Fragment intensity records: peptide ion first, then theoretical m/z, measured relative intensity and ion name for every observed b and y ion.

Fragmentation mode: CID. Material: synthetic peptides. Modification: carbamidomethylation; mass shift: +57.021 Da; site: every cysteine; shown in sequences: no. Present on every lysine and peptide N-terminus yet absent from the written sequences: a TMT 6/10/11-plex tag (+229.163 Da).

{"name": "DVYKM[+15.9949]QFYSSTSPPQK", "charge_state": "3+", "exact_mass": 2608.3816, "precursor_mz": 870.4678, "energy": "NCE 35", "peak_list": [[301.197,3,"y3^2+"],[345.197,6,"b1"],[349.724,14,"y4^2+"],[376.276,8,"y1"],[393.240,1,"y5^2+"],[444.266,2,"b2"],[482.797,2,"b4^2+"],[487.279,2,"y7^2+"],[504.334,5,"y2"],[556.315,2,"b5^2+"],[601.387,18,"y3"],[607.329,2,"b3"],[620.344,5,"b6^2+"],[693.878,18,"b7^2+"],[698.440,100,"y4"],[749.891,1,"y11^2+"],[775.410,11,"b8^2+"],[785.472,23,"y5"],[818.926,8,"b9^2+"],[862.442,4,"b10^2+"],[886.520,6,"y6"],[912.966,8,"b11^2+"],[956.482,63,"b12^2+"],[964.587,2,"b4"],[973.552,9,"y7"],[1002.037,3,"y13^2+"],[1005.008,1,"b13^2+"],[1053.535,1,"b14^2+"],[1060.584,11,"y8"],[1083.569,4,"y14^2+"],[1111.622,1,"b5"],[1117.564,4,"b15^2+"],[1133.103,6,"y15^2+"],[1223.647,7,"y9"],[1239.681,1,"b6"],[1370.715,2,"y10"],[1911.956,3,"b12"]]}

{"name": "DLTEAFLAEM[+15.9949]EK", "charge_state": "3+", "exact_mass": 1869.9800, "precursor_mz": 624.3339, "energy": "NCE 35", "peak_list": [[326.681,20,"y3^2+"],[345.197,2,"b1"],[376.276,100,"y1"],[391.202,17,"y4^2+"],[426.720,18,"y5^2+"],[458.281,3,"b2"],[483.262,15,"y6^2+"],[505.318,78,"y2"],[556.797,33,"y7^2+"],[559.329,6,"b3"],[592.315,12,"y8^2+"],[652.354,45,"y3"],[688.371,4,"b4"],[707.360,1,"y10^2+"],[759.409,24,"b5"],[763.902,8,"y11^2+"],[781.396,38,"y4"],[852.433,29,"y5"],[906.477,43,"b6"],[965.518,3,"y6"],[1019.561,40,"b7"],[1090.598,24,"b8"],[1219.641,8,"b9"]]}

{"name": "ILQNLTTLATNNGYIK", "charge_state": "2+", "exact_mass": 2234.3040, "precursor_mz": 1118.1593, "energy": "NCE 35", "peak_list": [[343.254,16,"b1"],[376.276,54,"y1"],[456.338,26,"b2"],[489.360,39,"y2"],[555.311,4,"y8^2+"],[584.397,50,"b3"],[652.423,12,"y3"],[662.377,2,"y10^2+"],[698.440,74,"b4"],[709.445,35,"y4"],[769.443,2,"y12^2+"],[811.524,85,"b5"],[823.488,31,"y5"],[912.572,94,"b6"],[937.530,62,"y6"],[1013.619,65,"b7"],[1038.578,100,"y7"],[1126.703,32,"b8"],[1197.740,93,"b9"],[1222.699,68,"y9"],[1298.788,29,"b10"],[1323.747,63,"y10"],[1412.831,13,"b11"],[1424.795,87,"y11"],[1526.874,14,"b12"],[1537.879,26,"y12"],[1583.895,7,"b13"],[1651.922,38,"y13"],[1746.959,22,"b14"],[1779.980,17,"y14"],[1860.043,35,"b15"],[1893.064,24,"y15"]]}

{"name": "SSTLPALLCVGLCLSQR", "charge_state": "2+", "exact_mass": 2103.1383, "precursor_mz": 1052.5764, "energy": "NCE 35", "peak_list": [[317.202,2,"b1"],[390.210,1,"y3"],[404.234,6,"b2"],[503.294,2,"y4"],[505.282,26,"b3"],[546.768,3,"y9^2+"],[618.366,36,"b4"],[663.324,4,"y5"],[715.419,3,"b5"],[743.897,1,"y13^2+"],[776.408,3,"y6"],[786.456,14,"b6"],[833.430,15,"y7"],[899.540,16,"b7"],[932.498,9,"y8"],[1012.624,15,"b8"],[1092.529,21,"y9"],[1172.655,7,"b9"],[1205.613,21,"y10"],[1271.723,6,"b10"],[1318.697,11,"y11"],[1328.745,3,"b11"],[1389.734,6,"y12"],[1441.829,4,"b12"],[1486.787,100,"y13"],[1599.871,8,"y14"],[1601.859,2,"b13"],[1700.919,4,"y15"],[1714.943,1,"b14"],[1787.951,5,"y16"],[1930.034,2,"b16"]]}

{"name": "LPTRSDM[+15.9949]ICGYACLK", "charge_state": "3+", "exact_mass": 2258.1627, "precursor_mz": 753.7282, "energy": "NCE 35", "peak_list": [[343.254,33,"b1"],[376.276,33,"y1"],[450.261,67,"b6^2+"],[489.360,17,"y2"],[649.390,33,"y3"],[720.428,50,"y4"],[738.348,33,"y10^2+"],[770.378,17,"b11^2+"],[805.897,17,"b12^2+"],[940.512,17,"y6"],[958.965,100,"y14^2+"]]}

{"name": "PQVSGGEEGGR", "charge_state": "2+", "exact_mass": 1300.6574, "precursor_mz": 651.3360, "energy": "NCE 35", "peak_list": [[289.162,50,"y3"],[327.223,2,"b1"],[418.204,64,"y4"],[424.199,2,"y9^2+"],[455.282,46,"b2"],[547.247,4,"y5"],[554.350,54,"b3"],[604.269,11,"y6"],[641.382,27,"b4"],[661.290,16,"y7"],[698.403,11,"b5"],[748.322,70,"y8"],[755.425,20,"b6"],[847.390,32,"y9"],[884.468,100,"b7"],[975.449,9,"y10"],[1013.510,82,"b8"],[1070.532,14,"b9"],[1127.553,36,"b10"]]}

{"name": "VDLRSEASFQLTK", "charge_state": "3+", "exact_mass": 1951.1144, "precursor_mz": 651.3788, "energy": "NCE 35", "peak_list": [[329.239,3,"b1"],[357.229,2,"b4^2+"],[376.276,6,"y1"],[400.745,1,"b5^2+"],[433.271,1,"y5^2+"],[444.266,39,"b2"],[465.266,4,"b6^2+"],[476.787,1,"y6^2+"],[477.323,11,"y2"],[500.785,2,"b7^2+"],[544.301,6,"b8^2+"],[557.350,1,"b3"],[590.407,9,"y3"],[617.835,6,"b9^2+"],[620.343,4,"y9^2+"],[681.864,9,"b10^2+"],[718.466,4,"y4"],[738.406,8,"b11^2+"],[754.935,100,"y11^2+"],[788.930,3,"b12^2+"],[812.449,5,"y12^2+"],[865.534,2,"y5"],[952.567,1,"y6"],[1023.604,3,"y7"]]}

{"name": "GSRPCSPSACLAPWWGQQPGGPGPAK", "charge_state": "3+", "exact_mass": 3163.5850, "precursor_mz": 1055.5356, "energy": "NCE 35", "peak_list": [[349.724,2,"y5^2+"],[376.276,8,"y1"],[378.234,1,"y6^2+"],[447.313,2,"y2"],[455.271,10,"y8^2+"],[519.301,2,"y9^2+"],[530.325,3,"b3"],[544.366,8,"y3"],[601.387,5,"y4"],[627.378,3,"b4"],[645.300,9,"b10^2+"],[698.440,16,"y5"],[701.842,5,"b11^2+"],[704.880,4,"y12^2+"],[737.361,27,"b12^2+"],[755.461,9,"y6"],[785.887,3,"b13^2+"],[787.408,3,"b5"],[797.920,1,"y13^2+"],[812.483,8,"y7"],[846.446,24,"y14^2+"],[874.440,4,"b6"],[878.927,13,"b14^2+"],[881.965,2,"y15^2+"],[909.536,69,"y8"],[938.507,3,"y16^2+"],[971.493,6,"b7"],[1000.477,10,"b16^2+"],[1018.522,3,"y17^2+"],[1037.594,14,"y9"],[1064.506,2,"b17^2+"],[1097.557,1,"y19^2+"],[1129.562,100,"b9"],[1165.653,2,"y10"],[1177.062,2,"b19^2+"],[1189.599,2,"y21^2+"],[1205.573,7,"b20^2+"],[1222.674,13,"y11"],[1234.083,3,"b21^2+"],[1282.610,1,"b22^2+"],[1289.593,2,"b10"],[1311.121,1,"b23^2+"],[1318.141,2,"y23^2+"],[1395.166,1,"b25^2+"],[1396.192,9,"y24^2+"],[1402.677,4,"b11"],[1408.753,4,"y12"],[1473.714,29,"b12"],[1594.833,1,"y13"],[1691.885,8,"y14"],[1756.846,3,"b14"],[1762.923,1,"y15"],[1942.925,1,"b15"]]}

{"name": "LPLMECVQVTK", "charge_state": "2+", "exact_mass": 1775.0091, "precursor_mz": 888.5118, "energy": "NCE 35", "peak_list": [[343.254,34,"b1"],[376.276,12,"y1"],[440.307,2,"b2"],[477.323,21,"y2"],[553.391,8,"b3"],[576.392,13,"y3"],[684.432,9,"b4"],[704.450,19,"y4"],[717.388,27,"y10^2+"],[803.519,9,"y5"],[813.474,12,"b5"],[963.549,18,"y6"],[973.505,5,"b6"],[1072.573,7,"b7"],[1092.592,15,"y7"],[1200.632,9,"b8"],[1223.633,10,"y8"],[1299.700,11,"b9"],[1336.717,3,"y9"],[1400.748,6,"b10"],[1433.769,100,"y10"]]}